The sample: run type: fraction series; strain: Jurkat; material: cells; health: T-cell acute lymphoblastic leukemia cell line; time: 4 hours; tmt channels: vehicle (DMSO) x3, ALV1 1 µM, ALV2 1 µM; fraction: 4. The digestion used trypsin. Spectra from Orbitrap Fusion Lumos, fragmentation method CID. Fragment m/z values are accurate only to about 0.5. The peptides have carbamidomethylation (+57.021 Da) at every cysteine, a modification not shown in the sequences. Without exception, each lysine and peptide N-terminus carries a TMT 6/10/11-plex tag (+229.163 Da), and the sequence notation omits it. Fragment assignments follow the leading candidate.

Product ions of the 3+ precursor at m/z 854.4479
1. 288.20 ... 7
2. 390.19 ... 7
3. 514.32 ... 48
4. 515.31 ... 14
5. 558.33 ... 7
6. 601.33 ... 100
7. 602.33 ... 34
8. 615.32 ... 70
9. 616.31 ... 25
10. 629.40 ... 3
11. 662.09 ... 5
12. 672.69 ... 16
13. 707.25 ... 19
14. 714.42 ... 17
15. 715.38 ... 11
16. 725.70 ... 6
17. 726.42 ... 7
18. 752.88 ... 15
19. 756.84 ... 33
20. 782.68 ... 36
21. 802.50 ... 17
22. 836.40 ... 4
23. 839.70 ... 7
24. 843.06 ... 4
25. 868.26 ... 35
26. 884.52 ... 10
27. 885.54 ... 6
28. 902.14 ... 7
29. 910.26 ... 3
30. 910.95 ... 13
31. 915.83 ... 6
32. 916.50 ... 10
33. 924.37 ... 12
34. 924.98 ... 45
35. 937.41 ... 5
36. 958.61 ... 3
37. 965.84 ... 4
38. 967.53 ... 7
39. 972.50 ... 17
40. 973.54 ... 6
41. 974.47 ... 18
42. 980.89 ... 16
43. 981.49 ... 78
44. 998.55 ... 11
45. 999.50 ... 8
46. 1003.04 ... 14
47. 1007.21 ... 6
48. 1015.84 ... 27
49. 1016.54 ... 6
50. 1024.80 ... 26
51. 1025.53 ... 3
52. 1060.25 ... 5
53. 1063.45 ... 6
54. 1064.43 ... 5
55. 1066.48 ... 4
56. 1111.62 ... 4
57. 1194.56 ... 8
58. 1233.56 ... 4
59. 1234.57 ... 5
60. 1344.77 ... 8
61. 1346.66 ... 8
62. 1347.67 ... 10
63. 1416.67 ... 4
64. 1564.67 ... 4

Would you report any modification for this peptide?
The answer is no.

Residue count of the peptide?
The peptide is 20 residues long.

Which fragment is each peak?
y2 (288.20) | b1 (390.19) | y4 (514.32) | y4 iso1 (515.31) | y5 (601.33) | y5 iso1 (602.33) | b3 (615.32) | b3 iso1 (616.31) | y6 (714.42) | b11^2+ (782.68) | b13^2+ (868.26) | y8 (884.52) | y8 iso1 (885.54) | y16-H2O^2+ (916.50) | b14^2+ (924.37) | b6 (937.41) | b15-H2O^2+ or b15-NH3^2+ (972.50) | y17^2+ (974.47) | b15^2+ (981.49) | y9 (998.55) | y9 iso1 (999.50) | b16^2+ (1024.80) | b7 (1066.48) | y10 (1111.62) | b8 (1194.56)

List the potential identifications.
- CPQPPQEQQQLNGLISPELR (confidence 0.99)

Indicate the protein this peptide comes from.
N-alpha-acetyltransferase 30 (NAA30, Q147X3), residues 74 to 93.

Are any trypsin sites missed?
No, none.

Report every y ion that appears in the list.
y2, y4, y5, y6, y8, y9, y10 and y17.